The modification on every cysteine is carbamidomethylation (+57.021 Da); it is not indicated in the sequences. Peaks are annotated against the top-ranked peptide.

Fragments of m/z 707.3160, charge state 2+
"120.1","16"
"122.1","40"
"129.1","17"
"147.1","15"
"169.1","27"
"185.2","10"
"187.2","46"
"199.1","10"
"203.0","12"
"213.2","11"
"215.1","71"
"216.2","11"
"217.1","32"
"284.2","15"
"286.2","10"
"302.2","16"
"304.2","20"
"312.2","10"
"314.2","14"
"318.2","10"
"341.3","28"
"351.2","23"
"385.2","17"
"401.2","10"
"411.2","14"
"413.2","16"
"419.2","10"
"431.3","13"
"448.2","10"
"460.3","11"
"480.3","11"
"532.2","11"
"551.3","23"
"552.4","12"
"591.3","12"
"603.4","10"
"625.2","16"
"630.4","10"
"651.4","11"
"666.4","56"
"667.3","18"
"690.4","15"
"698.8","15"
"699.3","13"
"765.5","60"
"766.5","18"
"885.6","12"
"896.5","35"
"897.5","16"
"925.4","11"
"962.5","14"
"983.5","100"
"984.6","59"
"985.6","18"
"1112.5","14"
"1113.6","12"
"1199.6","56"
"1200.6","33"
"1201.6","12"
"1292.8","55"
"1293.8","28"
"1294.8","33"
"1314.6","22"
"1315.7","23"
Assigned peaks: y_1 = 147.1 | y_3 = 351.2 | y_4 = 480.3 | y_5 = 551.3 | y_6 = 666.4 | y_7 = 765.5 | y_8 = 896.5 | y_9 = 983.5 | y_10 = 1112.5 | y_11 = 1199.6 | y_12 = 1314.6 | b_2 = 215.1 | b_3 = 302.2 | b_4 = 431.3 | y_1-H2O = 129.1 | b_3-H2O = 284.2 | b_4-H2O = 413.2 | a_2 = 187.2 | immonium F = 120.1 | y_6 iso1 = 667.3 | y_7 iso1 = 766.5 | y_8 iso1 = 897.5 | y_9 iso1 = 984.6 | y_10 iso1 = 1113.6 | y_11 iso1 = 1200.6
Match: VDSESMVDAEGFK
Est. probability: 99%
Molecular formula: C59H92N14O24S
Calculated monoisotopic mass: 1412.6130 Da
Bonds covered: 11 of 12
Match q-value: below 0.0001

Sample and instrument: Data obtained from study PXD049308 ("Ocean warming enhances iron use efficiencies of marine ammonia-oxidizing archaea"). Source organism: Nitrosopumilus maritimus SCM1. The peptides result from digestion with trypsin. Mass spectrometer used: Orbitrap Fusion. The fragment scans are low resolution (about ±0.5 m/z).